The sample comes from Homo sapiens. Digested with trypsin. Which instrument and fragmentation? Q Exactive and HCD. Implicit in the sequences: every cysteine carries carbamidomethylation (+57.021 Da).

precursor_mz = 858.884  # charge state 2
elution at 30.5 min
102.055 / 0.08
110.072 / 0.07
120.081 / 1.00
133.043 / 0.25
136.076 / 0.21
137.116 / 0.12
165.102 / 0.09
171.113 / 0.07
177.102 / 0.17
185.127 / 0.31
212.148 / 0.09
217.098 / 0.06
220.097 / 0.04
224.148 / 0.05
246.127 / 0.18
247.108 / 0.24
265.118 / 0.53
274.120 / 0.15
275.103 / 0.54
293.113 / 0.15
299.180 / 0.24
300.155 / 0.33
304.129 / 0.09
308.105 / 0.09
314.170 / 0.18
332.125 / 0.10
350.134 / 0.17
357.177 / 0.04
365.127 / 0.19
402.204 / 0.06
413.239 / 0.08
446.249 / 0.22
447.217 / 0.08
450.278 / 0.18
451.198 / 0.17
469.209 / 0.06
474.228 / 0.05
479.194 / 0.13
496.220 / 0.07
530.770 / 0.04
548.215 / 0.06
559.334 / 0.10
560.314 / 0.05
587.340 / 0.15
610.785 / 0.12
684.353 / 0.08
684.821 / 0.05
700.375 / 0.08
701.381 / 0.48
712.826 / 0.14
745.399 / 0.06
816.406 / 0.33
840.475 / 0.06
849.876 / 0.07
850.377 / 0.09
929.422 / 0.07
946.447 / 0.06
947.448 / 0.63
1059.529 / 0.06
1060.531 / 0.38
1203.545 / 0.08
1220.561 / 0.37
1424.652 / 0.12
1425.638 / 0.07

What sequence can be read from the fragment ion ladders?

The neutral mass of the precursor (m/z 858.884, 2+) is 1715.753 Da.

y ladder from the C-terminus, baseline water + proton = 19.018:
y1 185.127: +166.109 = R(+10.01)
y2 314.170: +129.043 = E
y3 450.278: +136.108 = K(+8.01)
y4 587.340: +137.062 = H
y5 701.381: +114.041 = N
y6 816.406: +115.025 = D
y7 947.448: +131.042 = M
y8 1060.531: +113.083 = L/I
y9 1220.561: +160.030 = C(+57.02)
y11 1424.652: +204.091 = a gap that may be F + G (this step gives no order)
How far from the last y ion to MH+? 292.11 = a gap that may be E + Y (this step gives no order)

b ions, from the N-terminus, starting at a proton (1.007):
b2 293.113: +292.106 = a gap that may be E + Y (this step gives no order)
b3 350.134: +57.021 = G

Given the precursor mass, the b ion at 350.134 and the y ion at 1220.561 break bonds that are 147.07 apart: F

Partial sequence: <292.106>GFCLMDNHK[Label:13C(6)15N(2)]ER[Label:13C(6)15N(4)]. Read L as L or I.

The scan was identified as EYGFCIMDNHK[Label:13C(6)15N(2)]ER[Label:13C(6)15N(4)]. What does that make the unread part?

EY weighs 292.106, for the gap of 292.106.
Its calculated mass is 1715.751 Da, and the precursor gives 1715.753.

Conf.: 99%
Peaks accounted for: a(1)+ = 102.055 | imm. H = 110.072 | imm. F = 120.081 | imm. C(cam) = 133.043 | imm. Y = 136.076 | y(1)+ = 185.127 | int. CI-CO = 246.127 | a(2)+ = 265.118 | int. CI = 274.120 | b(2)-H2O+ = 275.103 | b(2)+ = 293.113 | int. FC = 308.105 | y(2)+ = 314.170 | b(3)-H2O+ = 332.125 | b(3)+ = 350.134 | int. GFC = 365.127 | y(3)+ = 450.278 | y(7)++ = 474.228 | b(4)-H2O+ = 479.194 | y(8)++ = 530.770 | y(4)+ = 587.340 | y(9)++ = 610.785 | y(5)-NH3+ = 684.353 | y(5)+ = 701.381 | y(11)++ = 712.826 | y(6)+ = 816.406 | parent-H2O++ = 849.876 | parent-NH3++ = 850.377 | y(7)+ = 947.448 | y(8)+ = 1060.531 | y(9)-NH3+ = 1203.545 | y(9)+ = 1220.561 | y(11)+ = 1424.652